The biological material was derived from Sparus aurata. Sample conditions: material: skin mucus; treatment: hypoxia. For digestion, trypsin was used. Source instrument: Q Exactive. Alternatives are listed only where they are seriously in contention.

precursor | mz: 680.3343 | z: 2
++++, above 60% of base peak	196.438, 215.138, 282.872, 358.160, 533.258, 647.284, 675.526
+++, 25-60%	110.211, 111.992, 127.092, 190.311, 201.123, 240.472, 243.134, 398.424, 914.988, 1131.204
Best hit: LEDLLQDAADEK [90%]
Mods: none
Calculated mass: 1358.6565 Da
Precursor error: -1.8 ppm
Intensity explained: 28%
Backbone bonds with an ion: 3 of 11
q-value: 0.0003
Neutral mass: 1358.654 Da
Order taken from the database: L1-E2, L4-D7, A8-K12
Ions assigned:
215.138  a2
243.134  b2
358.160  b3
533.258  y5